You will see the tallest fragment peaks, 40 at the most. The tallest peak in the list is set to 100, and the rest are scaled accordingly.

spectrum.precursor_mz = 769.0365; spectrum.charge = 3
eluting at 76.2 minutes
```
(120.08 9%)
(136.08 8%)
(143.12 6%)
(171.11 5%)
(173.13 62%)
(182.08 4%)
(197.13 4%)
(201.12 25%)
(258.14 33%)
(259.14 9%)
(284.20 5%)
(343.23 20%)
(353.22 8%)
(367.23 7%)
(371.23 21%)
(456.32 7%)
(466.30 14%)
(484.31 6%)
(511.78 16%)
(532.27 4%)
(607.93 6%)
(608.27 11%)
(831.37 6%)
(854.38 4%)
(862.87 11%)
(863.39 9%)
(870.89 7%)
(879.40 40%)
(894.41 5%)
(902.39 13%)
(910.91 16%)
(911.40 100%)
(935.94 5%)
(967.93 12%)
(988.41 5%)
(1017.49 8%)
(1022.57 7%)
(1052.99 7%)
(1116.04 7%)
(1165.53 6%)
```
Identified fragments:
862.87  y13 2+
911.40  y14 2+
967.93  y15 2+
1052.99  y17 2+
201.12  b2
258.14  b3
371.23  b4
484.31  b5
259.14  y2-NH3
879.40  y14-CH4SO 2+
902.39  y14-H2O 2+
935.94  y15-CH4SO 2+
353.22  b4-H2O
466.30  b5-H2O
173.13  a2
343.23  a4
456.32  a5
143.12  GL-CO internal
171.11  GL internal
284.20  GLL internal
136.08  immonium Y
Top hit: TVGLLPPQNM(+15.99)HISDEW(+31.99)YTR
How sure: long shot
Lower-ranked matches: TVGLLPP(+15.99)QNMHISDEW(+31.99)YTR (long shot)
The doubt is over which residue is modified.
Precursor neutral mass: 2304.088 Da

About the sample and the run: Sampled organism(s): Rattus norvegicus. Sample details: material: decellularized polycaprolactone fiber reinforced biotube. Digestion of the proteins employed trypsin. Mass spectrometer: Orbitrap Fusion. Fragmentation method: HCD.